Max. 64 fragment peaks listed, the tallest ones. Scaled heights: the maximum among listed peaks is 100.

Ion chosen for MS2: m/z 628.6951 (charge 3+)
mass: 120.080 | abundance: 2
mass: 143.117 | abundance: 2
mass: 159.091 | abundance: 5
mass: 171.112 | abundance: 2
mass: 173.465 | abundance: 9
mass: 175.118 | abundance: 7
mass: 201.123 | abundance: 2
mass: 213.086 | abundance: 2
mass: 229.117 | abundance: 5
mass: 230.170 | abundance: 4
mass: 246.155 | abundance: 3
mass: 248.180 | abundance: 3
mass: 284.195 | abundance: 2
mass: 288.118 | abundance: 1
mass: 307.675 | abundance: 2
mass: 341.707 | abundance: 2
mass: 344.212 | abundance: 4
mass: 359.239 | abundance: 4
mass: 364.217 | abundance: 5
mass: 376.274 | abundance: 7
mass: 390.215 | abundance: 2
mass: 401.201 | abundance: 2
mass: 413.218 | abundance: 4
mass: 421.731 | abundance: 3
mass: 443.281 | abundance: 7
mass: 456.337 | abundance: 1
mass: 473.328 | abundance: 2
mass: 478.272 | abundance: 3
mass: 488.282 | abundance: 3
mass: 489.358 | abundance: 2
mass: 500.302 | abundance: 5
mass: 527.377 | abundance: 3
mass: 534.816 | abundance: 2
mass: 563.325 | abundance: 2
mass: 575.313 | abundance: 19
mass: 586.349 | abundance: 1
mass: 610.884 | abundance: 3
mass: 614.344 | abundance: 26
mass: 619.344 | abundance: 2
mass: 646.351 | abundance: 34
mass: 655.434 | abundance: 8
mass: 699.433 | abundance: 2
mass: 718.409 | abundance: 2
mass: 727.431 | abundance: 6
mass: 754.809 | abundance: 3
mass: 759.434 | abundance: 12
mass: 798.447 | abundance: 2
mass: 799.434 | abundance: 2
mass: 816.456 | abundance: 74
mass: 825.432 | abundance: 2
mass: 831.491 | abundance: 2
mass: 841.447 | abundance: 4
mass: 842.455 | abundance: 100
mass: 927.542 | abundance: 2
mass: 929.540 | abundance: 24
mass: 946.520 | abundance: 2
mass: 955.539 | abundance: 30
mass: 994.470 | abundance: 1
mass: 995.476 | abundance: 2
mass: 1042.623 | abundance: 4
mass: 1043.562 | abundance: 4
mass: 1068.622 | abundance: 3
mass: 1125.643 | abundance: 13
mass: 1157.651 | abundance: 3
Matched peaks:
175.118 y1
246.155 y2
359.239 y3
488.282 y4
575.313 y5
646.351 y6
759.434 y7
816.456 y8
929.540 y9
1042.623 y10
1157.651 y11
344.212 b1
443.281 b2
500.302 b3
614.344 b4
727.431 b5
842.455 b6
955.539 b7
1068.622 b8
1125.643 b9
798.447 y8-H2O
799.434 y8-NH3
825.432 b6-NH3
586.349 a4
699.433 a5
927.542 a7
143.117 internal LG-CO
171.112 internal LG
201.123 internal LN[Deamidated]-CO
229.117 internal LN[Deamidated]
284.195 internal ILG
288.118 internal ASE
401.201 internal IASE
230.170 whole tag
Proposed sequence: [TMT6plex]-NVGNLN[Deamidated]ILGIASELAR - very high
Monoisotopic mass: 1883.0679 Da
Error: -2.4 ppm
Explained intensity: 81%
Species: Chaetomium thermophilum
Order not shown by the fragments: none

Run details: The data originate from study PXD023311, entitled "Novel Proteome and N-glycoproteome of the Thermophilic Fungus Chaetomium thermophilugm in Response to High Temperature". Origin (species): Thermochaetoides thermophila. Recorded for this sample: strain: CGMCC 3.17990; material: mycelium; medium: CCM medium; time: 3 days growth; temperature: 30, 50 and 55 °C mixed in one TMT set; fraction: 16. enzyme=trypsin. Instrument: Q Exactive Plus (fragmentation by HCD).